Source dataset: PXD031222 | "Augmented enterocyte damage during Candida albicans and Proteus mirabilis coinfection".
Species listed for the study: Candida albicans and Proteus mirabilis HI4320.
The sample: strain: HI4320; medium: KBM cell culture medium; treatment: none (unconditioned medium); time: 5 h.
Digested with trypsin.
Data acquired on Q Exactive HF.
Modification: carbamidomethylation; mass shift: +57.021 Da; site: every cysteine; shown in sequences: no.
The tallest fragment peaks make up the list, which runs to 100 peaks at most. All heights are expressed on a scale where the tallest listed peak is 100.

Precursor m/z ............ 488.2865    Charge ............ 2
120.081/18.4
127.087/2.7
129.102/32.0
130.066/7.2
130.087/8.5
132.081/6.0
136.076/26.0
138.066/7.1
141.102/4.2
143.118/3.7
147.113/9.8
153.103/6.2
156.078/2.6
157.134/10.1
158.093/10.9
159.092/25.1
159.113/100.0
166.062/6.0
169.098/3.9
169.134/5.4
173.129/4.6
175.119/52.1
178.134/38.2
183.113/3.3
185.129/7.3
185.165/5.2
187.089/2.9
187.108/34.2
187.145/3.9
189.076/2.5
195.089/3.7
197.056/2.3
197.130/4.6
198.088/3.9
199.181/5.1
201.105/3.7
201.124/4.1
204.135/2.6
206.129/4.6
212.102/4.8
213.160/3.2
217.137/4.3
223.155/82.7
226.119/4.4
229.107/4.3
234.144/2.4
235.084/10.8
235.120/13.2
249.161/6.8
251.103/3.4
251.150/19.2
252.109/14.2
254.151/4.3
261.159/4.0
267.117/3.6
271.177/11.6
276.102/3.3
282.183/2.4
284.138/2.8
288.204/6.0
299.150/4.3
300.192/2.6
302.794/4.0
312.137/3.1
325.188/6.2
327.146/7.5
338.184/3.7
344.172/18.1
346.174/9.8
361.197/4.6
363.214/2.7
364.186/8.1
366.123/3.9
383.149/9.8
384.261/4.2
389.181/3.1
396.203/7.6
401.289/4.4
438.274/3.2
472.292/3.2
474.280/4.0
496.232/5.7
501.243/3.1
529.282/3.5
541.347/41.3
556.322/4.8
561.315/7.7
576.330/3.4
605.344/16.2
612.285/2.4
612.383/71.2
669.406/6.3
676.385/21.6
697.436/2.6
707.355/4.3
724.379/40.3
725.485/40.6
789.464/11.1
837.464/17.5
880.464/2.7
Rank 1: SVIAGM[+15.9949]IIR (99%)
Modifications: oxidation on M6 | Molecular formula: C42H78N12O12S | Mass error: +0.2 ppm | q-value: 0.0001 | Species: Proteus mirabilis | Observed mass: 974.558 Da
Annotated peaks:
* 158.093 = y_1-NH3
* 159.113 = a_2
* 169.098 = b_2-H2O
* 175.119 = y_1
* 187.108 = b_2
* 271.177 = y_2-NH3
* 276.102 = int(AGM[+15.9949])
* 282.183 = b_3-H2O
* 288.204 = y_2
* 300.192 = b_3
* 384.261 = y_3-NH3
* 401.289 = y_3
* 541.347 = y_5-CH4SO
* 605.344 = y_5
* 612.383 = y_6-CH4SO
* 676.385 = y_6
* 789.464 = y_7
Likely interfering peptide: HIYSIWR, charge 2, m/z 487.76; its peaks: b_2 251.150, y_2 361.197, y_3 474.280, b_4 501.243, y_4 561.315, y_5 724.379, y_6 837.464